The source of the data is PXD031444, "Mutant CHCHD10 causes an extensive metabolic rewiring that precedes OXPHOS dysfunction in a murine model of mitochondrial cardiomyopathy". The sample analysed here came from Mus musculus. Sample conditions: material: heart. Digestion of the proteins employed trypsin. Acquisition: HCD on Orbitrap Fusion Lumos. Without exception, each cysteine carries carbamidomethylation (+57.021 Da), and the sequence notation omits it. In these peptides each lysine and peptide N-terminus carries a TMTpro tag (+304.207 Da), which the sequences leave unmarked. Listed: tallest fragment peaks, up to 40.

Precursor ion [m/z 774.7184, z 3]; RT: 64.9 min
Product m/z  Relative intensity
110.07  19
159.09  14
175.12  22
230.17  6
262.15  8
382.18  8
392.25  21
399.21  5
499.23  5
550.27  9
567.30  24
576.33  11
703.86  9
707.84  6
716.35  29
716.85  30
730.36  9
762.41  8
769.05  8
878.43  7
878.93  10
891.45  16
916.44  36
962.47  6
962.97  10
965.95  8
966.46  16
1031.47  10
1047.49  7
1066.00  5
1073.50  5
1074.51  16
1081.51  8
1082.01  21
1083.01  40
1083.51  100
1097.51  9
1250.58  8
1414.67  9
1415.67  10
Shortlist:
  SPSWEPFRDWYPAHSR | very strong, 99%
Mods: only the fixed ones
Theoretical neutral mass: 2321.1302 Da
Precursor mass error: +1.3 ppm
Share of listed intensity explained: 63%
Organism: Mus musculus
Observed mass: 2321.133 Da
Order taken from the database: P2-S3, P6-R8, P12-A13
Fragment assignments:
* 110.07 = immonium H
* 159.09 = immonium W
* 175.12 = y1+
* 262.15 = y2+
* 382.18 = y3-NH3+
* 392.25 = b1+
* 399.21 = y3+
* 550.27 = y5-NH3+
* 567.30 = y5+
* 576.33 = b3+
* 703.86 = b9++
* 707.84 = y11-NH3++
* 716.35 = y11++
* 716.85 = y11++ 13C
* 730.36 = y6+
* 762.41 = b4+
* 769.05 = precursor-NH3+++
* 878.43 = b11++
* 878.93 = b11++ 13C
* 891.45 = b5+
* 916.44 = y7+
* 962.47 = b13++
* 962.97 = b13++ 13C
* 965.95 = y15++
* 966.46 = y15++ 13C
* 1031.47 = y8+
* 1066.00 = b15-NH3++
* 1414.67 = y11-NH3+
* 1415.67 = y11-NH3+ 13C